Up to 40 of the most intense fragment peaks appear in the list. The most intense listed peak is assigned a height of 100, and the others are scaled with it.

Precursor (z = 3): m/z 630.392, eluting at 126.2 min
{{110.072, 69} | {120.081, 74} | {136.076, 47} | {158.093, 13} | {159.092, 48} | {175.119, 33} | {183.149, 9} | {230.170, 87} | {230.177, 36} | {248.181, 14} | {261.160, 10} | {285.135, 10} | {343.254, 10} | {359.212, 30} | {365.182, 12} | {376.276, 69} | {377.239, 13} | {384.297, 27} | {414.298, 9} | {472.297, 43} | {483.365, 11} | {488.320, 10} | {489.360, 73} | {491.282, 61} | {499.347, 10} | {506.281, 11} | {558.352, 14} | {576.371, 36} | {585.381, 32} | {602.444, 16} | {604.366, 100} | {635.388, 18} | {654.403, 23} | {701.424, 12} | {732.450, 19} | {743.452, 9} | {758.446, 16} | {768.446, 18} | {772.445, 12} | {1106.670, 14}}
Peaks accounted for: y1 at 376.276 | y2 at 489.360 | y3 at 602.444 | b1 at 377.239 | b2 at 491.282 | b3 at 604.366 | b4 at 701.424 | a3 at 576.371 | imm. F at 120.081 | whole tag at 230.170
Assignment: [TMT6plex]-FNIPPSTLSTILK[TMT6plex]
ID confidence: 0.99
Other candidates: nothing close
PTMs: a TMT 6/10/11-plex tag on the N-terminus and a TMT 6/10/11-plex tag on K13
Formula: C83[13C]8H151N17[15N]2O23
Calculated mass: 1888.1439 Da
Explained intensity: 46%
Backbone bonds with an ion: 7 of 12
Observed mass: 1888.154 Da
Residues whose order the peaks leave open: P5-T10

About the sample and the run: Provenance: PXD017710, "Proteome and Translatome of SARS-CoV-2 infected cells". Sampled organism(s): Homo sapiens. The sample: run type: fraction series; material: cells; fraction: 8. Peptides were generated by digestion with trypsin. Note that the data were acquired on Q Exactive HF with HCD fragmentation.